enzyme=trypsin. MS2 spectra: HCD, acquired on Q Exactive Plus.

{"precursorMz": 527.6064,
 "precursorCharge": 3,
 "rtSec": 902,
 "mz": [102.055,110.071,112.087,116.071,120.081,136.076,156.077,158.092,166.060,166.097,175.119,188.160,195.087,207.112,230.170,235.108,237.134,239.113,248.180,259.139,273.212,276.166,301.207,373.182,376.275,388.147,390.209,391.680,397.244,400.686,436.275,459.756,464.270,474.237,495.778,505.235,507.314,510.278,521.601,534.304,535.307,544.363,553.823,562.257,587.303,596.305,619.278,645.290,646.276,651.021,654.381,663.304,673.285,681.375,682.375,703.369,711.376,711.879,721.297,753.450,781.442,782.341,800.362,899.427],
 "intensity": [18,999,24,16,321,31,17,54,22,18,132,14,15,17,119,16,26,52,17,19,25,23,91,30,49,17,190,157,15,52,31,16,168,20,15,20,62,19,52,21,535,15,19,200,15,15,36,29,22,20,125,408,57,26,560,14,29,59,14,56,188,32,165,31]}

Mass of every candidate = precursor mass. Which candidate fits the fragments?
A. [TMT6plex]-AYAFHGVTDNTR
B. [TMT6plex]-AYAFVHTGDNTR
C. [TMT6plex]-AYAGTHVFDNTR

[TMT6plex]-AYAFVHTGDNTR (B). b and y ions matched to peaks: 10 for A, 17 for B and 8 for C.

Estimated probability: 0.99
Marked peaks:
immonium H 110.071
immonium R-17 112.087
immonium F 120.081
immonium Y 136.076
y1-17 158.092
y1 175.119
YA-28 internal 207.112
intact tag 230.170
YA internal 235.108
VH internal 237.134
HT internal 239.113
y2-17 259.139
a1 273.212
y2 276.166
b1 301.207
y3-17 373.182
TGDN internal 388.147
y3 390.209
y7-18^2 391.680
y7^2 400.686
a2 436.275
b6^2 459.756
b2 464.270
y4 505.235
a3 507.314
b7^2 510.278
prec-18^3 521.601
b3 535.307
y5 562.257
b9^2 596.305
y6-18 645.290
y6-17 646.276
a4 654.381
y6 663.304
b4 682.375
a5 753.450
b5 781.442
y7 800.362
y8 899.427